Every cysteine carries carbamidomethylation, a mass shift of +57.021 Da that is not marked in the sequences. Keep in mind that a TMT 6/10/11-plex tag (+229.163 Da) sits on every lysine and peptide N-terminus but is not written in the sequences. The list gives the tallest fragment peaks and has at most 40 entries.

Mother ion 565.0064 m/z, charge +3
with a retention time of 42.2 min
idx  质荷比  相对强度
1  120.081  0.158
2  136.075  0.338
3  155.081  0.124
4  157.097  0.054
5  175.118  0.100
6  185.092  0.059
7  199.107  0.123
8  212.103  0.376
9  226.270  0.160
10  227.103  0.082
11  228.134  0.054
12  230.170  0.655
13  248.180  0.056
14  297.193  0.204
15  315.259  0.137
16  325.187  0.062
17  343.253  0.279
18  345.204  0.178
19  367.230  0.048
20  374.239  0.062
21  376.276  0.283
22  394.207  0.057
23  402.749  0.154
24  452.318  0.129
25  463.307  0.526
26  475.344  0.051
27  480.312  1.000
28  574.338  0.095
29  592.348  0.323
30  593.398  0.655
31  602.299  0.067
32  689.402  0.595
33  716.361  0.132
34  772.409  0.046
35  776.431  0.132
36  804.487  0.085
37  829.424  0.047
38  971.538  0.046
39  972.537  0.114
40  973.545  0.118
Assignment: IHIPGGLSPESK
Assignment confidence: confident
Alternative assignments: n/a
Modified residues: only the fixed ones | Mass error: -0.1 ppm | Explained intensity: 78% | Cleavages seen: 10 of 11 | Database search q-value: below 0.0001 | Protein's organism: Homo sapiens | Measured neutral mass: 1691.997 Da | Order taken from the database: P4-G5
Peak annotations:
ion	m/z
PG internal	155.08
SP-28 internal	157.10
SP internal	185.09
PE-28 internal	199.11
PGG internal	212.10
PE internal	227.10
GGL internal	228.13
tag ion	230.17
a1	315.26
IPGG internal	325.19
b1	343.25
y4(2+)	345.20
b5(2+)	374.24
y1	376.28
b6(2+)	402.75
a2	452.32
y2	463.31
b2	480.31
y3-18	574.34
y3	592.35
b3	593.40
y4	689.40
y5	776.43
b6	804.49

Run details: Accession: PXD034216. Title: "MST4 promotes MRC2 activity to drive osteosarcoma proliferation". Source organism: Homo sapiens. Recorded for this sample: strain: SaOS-2; material: osteosarcoma cells; tmt mix: MST4 overexpression and empty vector control, three replicates each. Proteins were subjected to digestion with trypsin. Acquired on Orbitrap Fusion with HCD.